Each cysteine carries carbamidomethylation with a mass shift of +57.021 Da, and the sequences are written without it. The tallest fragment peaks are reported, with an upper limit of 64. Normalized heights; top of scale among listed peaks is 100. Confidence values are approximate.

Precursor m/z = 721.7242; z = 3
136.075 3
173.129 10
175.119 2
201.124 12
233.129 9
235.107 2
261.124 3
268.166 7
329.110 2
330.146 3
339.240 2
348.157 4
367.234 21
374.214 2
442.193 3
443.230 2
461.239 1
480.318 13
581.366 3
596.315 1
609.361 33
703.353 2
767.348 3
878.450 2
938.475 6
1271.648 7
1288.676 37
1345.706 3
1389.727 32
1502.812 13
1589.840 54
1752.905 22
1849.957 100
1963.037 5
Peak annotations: y1 = 175.119 | y3 = 374.214 | y9 = 938.475 | y11(2+) = 596.315 | y12 = 1288.676 | y13 = 1389.727 | y14 = 1502.812 | y15 = 1589.840 | y16 = 1752.905 | y17 = 1849.957 | y18 = 1963.037 | b2 = 201.124 | y12-NH3 = 1271.648 | a2 = 173.129 | int. PY-CO = 233.129 | int. PY = 261.124 | int. PYS-H2O = 330.146 | int. PYS = 348.157 | int. LPYS = 461.239 | imm Y = 136.075
Peptide candidates: {"SLLPYSITPPRPPGPSEAQR": 0.99}
PTMs: none
Formula: C97H155N27O29
Calculated monoisotopic mass: 2162.1484 Da
Precursor mass error: +1.1 ppm
Explained intensity: 77%
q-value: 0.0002
Precursor neutral mass: 2162.151 Da

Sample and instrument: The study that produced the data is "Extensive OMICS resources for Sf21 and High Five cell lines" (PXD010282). Species in the dataset: Spodoptera frugiperda and Trichoplusia ni. Digest: trypsin. Peaks come from MaxQuant's processed lists, in which most multiply charged fragments are given as 1+.